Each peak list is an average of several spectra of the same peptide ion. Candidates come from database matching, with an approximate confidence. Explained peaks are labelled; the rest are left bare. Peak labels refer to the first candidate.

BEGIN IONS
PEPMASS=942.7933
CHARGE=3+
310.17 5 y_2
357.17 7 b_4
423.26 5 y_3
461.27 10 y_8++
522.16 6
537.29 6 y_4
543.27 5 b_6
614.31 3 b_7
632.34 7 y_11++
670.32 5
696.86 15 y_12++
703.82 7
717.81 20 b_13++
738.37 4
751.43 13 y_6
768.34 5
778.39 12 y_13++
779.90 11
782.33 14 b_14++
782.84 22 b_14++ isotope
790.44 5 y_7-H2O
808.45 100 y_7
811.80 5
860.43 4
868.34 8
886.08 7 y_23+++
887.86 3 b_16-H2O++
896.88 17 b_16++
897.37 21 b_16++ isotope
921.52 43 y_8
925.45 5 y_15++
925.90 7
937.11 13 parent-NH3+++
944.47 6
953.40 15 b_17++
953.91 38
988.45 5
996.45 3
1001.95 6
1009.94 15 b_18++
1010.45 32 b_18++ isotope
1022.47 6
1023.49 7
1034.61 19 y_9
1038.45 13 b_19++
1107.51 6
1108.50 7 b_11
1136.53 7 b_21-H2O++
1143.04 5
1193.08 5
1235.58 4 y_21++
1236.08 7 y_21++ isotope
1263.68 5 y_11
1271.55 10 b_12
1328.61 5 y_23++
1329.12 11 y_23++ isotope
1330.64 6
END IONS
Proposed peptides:
1) AVGESVAHPEMYYENN(deam)LIGTINLYK (likely)
2) AVGESVAHPEMYYEN(deam)NLIGTINLYK (long shot)

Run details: Sample species: Zea mays. Fragmentation type: CID.